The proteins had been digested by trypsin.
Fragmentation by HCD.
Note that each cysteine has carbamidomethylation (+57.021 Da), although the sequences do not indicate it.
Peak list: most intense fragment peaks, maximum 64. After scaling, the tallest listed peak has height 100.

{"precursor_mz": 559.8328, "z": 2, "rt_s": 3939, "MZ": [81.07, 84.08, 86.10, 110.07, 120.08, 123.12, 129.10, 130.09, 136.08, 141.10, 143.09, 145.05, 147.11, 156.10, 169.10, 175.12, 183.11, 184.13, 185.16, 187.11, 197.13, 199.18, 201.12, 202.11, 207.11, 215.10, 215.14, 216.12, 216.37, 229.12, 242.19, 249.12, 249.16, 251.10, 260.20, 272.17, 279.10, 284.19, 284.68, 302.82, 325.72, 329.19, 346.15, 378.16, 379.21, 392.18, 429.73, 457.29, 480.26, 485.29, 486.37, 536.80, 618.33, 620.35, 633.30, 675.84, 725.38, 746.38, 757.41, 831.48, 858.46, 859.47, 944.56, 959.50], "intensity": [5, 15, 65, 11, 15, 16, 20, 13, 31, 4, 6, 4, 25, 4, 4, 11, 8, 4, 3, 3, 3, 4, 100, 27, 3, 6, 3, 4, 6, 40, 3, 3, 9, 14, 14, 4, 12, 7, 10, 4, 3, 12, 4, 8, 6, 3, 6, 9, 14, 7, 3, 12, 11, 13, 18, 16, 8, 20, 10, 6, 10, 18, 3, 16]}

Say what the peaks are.
* 147.11 = y_1 +K
* 260.20 = y_2 +I
* 486.37 = y_4 +LI
* 633.30 = b_5
* 746.38 = b_6 +L
* 859.47 = b_7 +I
* 129.10 = y_1-H2O
* 130.09 = y_1-NH3
* 242.19 = y_2-H2O
* 831.48 = a_7
* 84.08 = Imm-K-NH3
* 86.10 = Imm-L/I
* 120.08 = Imm-F

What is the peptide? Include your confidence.
#1 RDFVDLIIK - 0.95
Probably co-isolated: DLVDYITTHYKGPR, charge 3, m/z 559.96; its peaks: y_1 175.12, b_2 229.12, y_2 272.17, y_3 329.19, y_4 457.29, y_5 620.35, y_6 757.41, y_7 858.46, y_8 959.50